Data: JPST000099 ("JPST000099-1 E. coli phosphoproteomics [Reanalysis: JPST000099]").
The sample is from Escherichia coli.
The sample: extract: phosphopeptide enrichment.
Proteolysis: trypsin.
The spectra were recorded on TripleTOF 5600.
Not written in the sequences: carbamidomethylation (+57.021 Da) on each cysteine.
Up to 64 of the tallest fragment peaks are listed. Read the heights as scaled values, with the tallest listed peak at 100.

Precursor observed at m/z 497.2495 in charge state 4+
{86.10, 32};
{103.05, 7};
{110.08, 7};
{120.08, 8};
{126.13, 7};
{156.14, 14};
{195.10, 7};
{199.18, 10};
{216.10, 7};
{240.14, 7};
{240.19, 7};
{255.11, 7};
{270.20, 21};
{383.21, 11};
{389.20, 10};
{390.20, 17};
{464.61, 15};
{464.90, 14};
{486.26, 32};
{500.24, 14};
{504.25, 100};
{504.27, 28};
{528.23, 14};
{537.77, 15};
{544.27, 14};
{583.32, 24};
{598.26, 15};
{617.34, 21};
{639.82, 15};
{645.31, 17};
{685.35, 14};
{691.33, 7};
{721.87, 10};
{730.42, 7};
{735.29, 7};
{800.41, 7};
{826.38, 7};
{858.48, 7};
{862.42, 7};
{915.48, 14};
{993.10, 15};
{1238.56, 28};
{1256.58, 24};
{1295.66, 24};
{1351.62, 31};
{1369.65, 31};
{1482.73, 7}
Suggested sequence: QKGETFADGHGQLLNTNR (prob. 0.90)
Precursor mass error: -1.3 ppm
Matched intensity: 51%
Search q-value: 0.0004
Source protein: Respiratory nitrate reductase 1 alpha chain (narG, P09152)
Protein positions: 13-30
Taxon: Escherichia coli
Measured neutral mass: 1984.969 Da
Ion assignments:
{86.10, 32} <L/I immonium>;
{103.05, 7} <?>;
{110.08, 7} <?>;
{120.08, 8} <F immonium>;
{126.13, 7} <?>;
{156.14, 14} <?>;
{195.10, 7} <?>;
{199.18, 10} <?>;
{216.10, 7} <int NT>;
{240.14, 7} <?>;
{240.19, 7} <?>;
{255.11, 7} <?>;
{270.20, 21} <?>;
{383.21, 11} <?>;
{389.20, 10} <?>;
{390.20, 17} <y3>;
{464.61, 15} <?>;
{464.90, 14} <?>;
{486.26, 32} <?>;
{500.24, 14} <?>;
{504.25, 100} <y4>;
{504.27, 28} <?>;
{528.23, 14} <?>;
{537.77, 15} <?>;
{544.27, 14} <b5>;
{583.32, 24} <?>;
{598.26, 15} <?>;
{617.34, 21} <y5>;
{639.82, 15} <y12-NH3 2+>;
{645.31, 17} <?>;
{685.35, 14} <?>;
{691.33, 7} <b6>;
{721.87, 10} <y13 2+>;
{730.42, 7} <y6>;
{735.29, 7} <?>;
{800.41, 7} <?>;
{826.38, 7} <?>;
{858.48, 7} <y7>;
{862.42, 7} <?>;
{915.48, 14} <?>;
{993.10, 15} <?>;
{1238.56, 28} <b12-H2O>;
{1256.58, 24} <b12>;
{1295.66, 24} <y12>;
{1351.62, 31} <b13-H2O>;
{1369.65, 31} <b13>;
{1482.73, 7} <b14>